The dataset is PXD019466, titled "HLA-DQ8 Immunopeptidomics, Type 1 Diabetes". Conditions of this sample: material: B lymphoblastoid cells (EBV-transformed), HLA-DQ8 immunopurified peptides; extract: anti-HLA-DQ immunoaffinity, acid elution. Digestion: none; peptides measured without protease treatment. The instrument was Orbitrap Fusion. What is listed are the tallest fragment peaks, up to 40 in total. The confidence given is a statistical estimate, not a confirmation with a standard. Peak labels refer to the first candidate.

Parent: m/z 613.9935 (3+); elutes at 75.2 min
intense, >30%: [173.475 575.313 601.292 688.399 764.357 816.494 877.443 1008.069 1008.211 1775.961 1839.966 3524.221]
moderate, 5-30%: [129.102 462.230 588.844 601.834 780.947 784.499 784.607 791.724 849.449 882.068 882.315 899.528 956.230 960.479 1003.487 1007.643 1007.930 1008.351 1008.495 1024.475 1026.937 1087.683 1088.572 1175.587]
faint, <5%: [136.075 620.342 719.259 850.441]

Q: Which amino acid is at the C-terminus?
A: The residue is glycine (G).

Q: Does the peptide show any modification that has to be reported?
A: Yes, the following: oxidation on M8.

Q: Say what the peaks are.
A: 462.230 = y4; 575.313 = y5; 688.399 = y6; 816.494 = y7; 620.342 = y10++; 601.292 = b5; 764.357 = b6; 877.443 = b7; 1024.475 = b8; 899.528 = y8-CH4SO; 960.479 = b8-CH4SO; 1088.572 = b9-CH4SO; 849.449 = a7; 1839.966 = parent; 136.075 = immonium Y

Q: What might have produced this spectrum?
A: RDLTDYLM(ox)KILTERG - high, 99%

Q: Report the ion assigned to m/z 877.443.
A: The peak at m/z 877.443 is the ion b7, which here means the first 7 residues (RDLTDYL), charge 1+.

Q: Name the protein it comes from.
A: Actin, cytoplasmic 2 (ACTG1, P63261), residues 183 to 197; the same sequence is also encoded elsewhere (other genes: 6).